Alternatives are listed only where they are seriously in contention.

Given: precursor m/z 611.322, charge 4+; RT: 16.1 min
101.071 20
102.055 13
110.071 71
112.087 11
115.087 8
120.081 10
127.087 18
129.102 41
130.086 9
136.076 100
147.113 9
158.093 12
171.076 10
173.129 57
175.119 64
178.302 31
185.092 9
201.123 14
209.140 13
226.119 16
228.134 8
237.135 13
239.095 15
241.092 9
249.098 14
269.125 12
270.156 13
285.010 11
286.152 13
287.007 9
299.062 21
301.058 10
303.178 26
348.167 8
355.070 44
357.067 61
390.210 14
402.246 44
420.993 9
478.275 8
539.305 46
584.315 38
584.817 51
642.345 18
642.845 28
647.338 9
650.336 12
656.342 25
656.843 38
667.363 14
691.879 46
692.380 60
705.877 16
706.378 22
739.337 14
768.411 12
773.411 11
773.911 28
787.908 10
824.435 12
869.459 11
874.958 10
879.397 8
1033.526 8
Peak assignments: 136.076 = imm. Y, 110.071 = imm. H, 175.119 = y1, 173.129 = a2, 584.817 = b10 2+ M+1, 539.305 = y4, 402.246 = y3, 584.315 = b10 2+, 656.843 = b12 2+ M+1, 303.178 = y2, 656.342 = b12 2+, 706.378 = b13 2+ M+1, 101.071 = imm. Q, 705.877 = b13 2+, 667.363 = y5, 201.123 = b2, 237.135 = int(HV), 209.140 = int(HV-CO), 286.152 = y2-NH3, 270.156 = y4 2+, 768.411 = y6, 650.336 = y5-NH3, 158.093 = y1-NH3, 112.087 = imm. R-NH3, 869.459 = y7, 647.338 = b12-H2O 2+, 228.134 = int(VQ), 478.275 = b8 2+
Peptide matches:
- TVSQRVQRPDGSVYTTQHVQR 99%
Elemental formula: C102H168N36O34
Theoretical neutral mass: 2441.2524 Da
Bond coverage: 12 of 20
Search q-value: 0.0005
Protein match: Calponin-homology (CH) domain-containing protein (O3P69_019218, A0AAW0SWZ8)
Position in protein: 861-881

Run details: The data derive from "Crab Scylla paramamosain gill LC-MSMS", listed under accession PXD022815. The sample material stems from Scylla paramamosain. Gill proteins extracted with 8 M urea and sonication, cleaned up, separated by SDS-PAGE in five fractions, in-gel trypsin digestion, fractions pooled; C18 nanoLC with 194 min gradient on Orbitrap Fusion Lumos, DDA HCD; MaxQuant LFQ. The proteins underwent trypsin digestion. The spectra come from Orbitrap Fusion Lumos, and fragmentation was by HCD.